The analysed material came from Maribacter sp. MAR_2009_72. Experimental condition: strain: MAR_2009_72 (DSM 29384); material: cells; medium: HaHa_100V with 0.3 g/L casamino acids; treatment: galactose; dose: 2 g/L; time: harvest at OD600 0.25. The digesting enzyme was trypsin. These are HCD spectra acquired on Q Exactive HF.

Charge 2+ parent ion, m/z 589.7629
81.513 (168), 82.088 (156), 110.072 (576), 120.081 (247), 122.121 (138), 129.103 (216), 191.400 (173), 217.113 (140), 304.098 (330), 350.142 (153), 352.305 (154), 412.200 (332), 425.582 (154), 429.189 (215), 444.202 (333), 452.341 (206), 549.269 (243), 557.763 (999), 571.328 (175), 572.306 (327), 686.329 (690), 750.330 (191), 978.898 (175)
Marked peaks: 110.072 immonium H; 120.081 immonium F; 412.200 y6-CH4SO++; 429.189 b4; 444.202 y6++; 557.763 precursor-CH4SO++; 750.330 y5
Sequences that fit:
1. SGFHHQYM(+15.99)R (very likely, 90%)
Mods: oxidation on M8
Chemical formula: C51H71N17O14S
Calculated monoisotopic mass: 1177.5087 Da
Precursor mass error: +2.1 ppm
Matched intensity: 45%
Cleavages seen: 2 of 8
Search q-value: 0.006